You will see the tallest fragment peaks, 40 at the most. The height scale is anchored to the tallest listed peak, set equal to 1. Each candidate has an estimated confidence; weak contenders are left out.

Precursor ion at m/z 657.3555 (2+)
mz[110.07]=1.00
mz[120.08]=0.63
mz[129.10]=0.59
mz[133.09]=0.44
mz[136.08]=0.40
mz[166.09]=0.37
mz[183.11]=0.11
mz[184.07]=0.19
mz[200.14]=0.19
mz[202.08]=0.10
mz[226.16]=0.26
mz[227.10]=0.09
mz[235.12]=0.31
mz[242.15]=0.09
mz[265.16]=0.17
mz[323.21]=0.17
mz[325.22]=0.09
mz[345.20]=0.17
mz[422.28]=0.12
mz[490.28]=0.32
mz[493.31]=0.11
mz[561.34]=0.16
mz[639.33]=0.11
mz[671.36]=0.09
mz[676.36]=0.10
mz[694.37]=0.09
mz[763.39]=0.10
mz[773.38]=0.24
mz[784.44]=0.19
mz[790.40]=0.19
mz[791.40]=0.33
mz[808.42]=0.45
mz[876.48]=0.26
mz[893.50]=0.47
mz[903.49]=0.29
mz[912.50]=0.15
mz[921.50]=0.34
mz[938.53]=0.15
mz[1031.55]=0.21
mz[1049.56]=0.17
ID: HPKMISNLQVF
Estimated probability: 99%
Not ruled out: none in contention
Elemental formula: C60H96N16O15S; Calculated mass: 1312.6962 Da; Share of listed intensity explained: 57%; Source protein: C-X-C motif chemokine 5 (CXCL5, P42830); Taxon: Homo sapiens; Neutral mass: 1312.696 Da
Assignments:
mz[110.07]=1.00 Imm-H
mz[120.08]=0.63 Imm-F
mz[129.10]=0.59 unknown
mz[133.09]=0.44 unknown
mz[136.08]=0.40 unknown
mz[166.09]=0.37 y1
mz[183.11]=0.11 unknown
mz[184.07]=0.19 internal SN-H2O
mz[200.14]=0.19 unknown
mz[202.08]=0.10 internal SN
mz[226.16]=0.26 internal PK
mz[227.10]=0.09 unknown
mz[235.12]=0.31 b2
mz[242.15]=0.09 internal LQ
mz[265.16]=0.17 y2
mz[323.21]=0.17 unknown
mz[325.22]=0.09 unknown
mz[345.20]=0.17 b3-H2O
mz[422.28]=0.12 unknown
mz[490.28]=0.32 unknown
mz[493.31]=0.11 unknown
mz[561.34]=0.16 unknown
mz[639.33]=0.11 unknown
mz[671.36]=0.09 internal PKMISN
mz[676.36]=0.10 b6-H2O
mz[694.37]=0.09 b6
mz[763.39]=0.10 unknown
mz[773.38]=0.24 unknown
mz[784.44]=0.19 unknown
mz[790.40]=0.19 b7-H2O
mz[791.40]=0.33 unknown
mz[808.42]=0.45 b7
mz[876.48]=0.26 unknown
mz[893.50]=0.47 a8
mz[903.49]=0.29 b8-H2O
mz[912.50]=0.15 unknown
mz[921.50]=0.34 b8
mz[938.53]=0.15 unknown
mz[1031.55]=0.21 b9-H2O
mz[1049.56]=0.17 b9

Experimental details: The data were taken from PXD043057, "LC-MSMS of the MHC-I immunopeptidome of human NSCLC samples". The analysed material came from Homo sapiens. Conditions of this sample: material: lung tumor tissue; clinical group: non-small cell lung carcinoma; extract: MHC class I immunoprecipitation (W6/32), eluted peptides. The peptides went into the measurement without being digested by a protease. MS instrument: orbitrap.